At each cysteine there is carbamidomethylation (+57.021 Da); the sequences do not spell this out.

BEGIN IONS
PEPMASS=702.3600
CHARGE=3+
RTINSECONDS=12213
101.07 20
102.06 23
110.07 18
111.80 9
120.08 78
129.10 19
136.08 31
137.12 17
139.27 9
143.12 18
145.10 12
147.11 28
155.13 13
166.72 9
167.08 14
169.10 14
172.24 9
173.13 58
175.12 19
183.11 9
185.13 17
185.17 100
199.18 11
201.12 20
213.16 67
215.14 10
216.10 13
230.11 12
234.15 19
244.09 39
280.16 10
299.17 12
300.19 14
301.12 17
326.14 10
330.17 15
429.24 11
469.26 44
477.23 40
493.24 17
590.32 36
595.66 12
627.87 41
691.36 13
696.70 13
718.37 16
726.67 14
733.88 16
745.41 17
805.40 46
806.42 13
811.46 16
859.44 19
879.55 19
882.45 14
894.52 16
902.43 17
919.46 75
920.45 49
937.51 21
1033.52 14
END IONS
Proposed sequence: VLSLETSVNELN(+0.98)SQLNESK
Match probability: 0.85
Could also be: VLSLETSVN(+0.98)ELNSQLNESK (0.15)
Modifications: deamidation on N12
Formula: C88H149N23O36
Explained intensity: 39%
Bonds covered: 10 of 18
Neutral mass: 2104.058 Da
Stretches of unproven order: V1-L2, L4-E10, N16-E17
Identified fragments, assuming the first: 101.07 -> imm(Q), 102.06 -> imm(E), 129.10 -> y1-H2O, 147.11 -> y1, 185.17 -> a2, 213.16 -> b2, 230.11 -> y4-H2O 2+, 234.15 -> y2, 300.19 -> b3, 330.17 -> int SLE, 477.23 -> y4, 590.32 -> y5, 718.37 -> y6, 805.40 -> y7, 811.46 -> b8-H2O, 902.43 -> y8-H2O, 920.45 -> y8, 1033.52 -> y9

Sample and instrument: Organism: Homo sapiens. Experimental condition: material: formalin-fixed paraffin-embedded tumor tissue; clinical group: diffuse large B-cell lymphoma; mixed: patient tumor and super-SILAC cell line standard; extract: tryptic peptides, strong anion exchange fractionation. The peptides come from proteins digested with trypsin. Frag. method: HCD.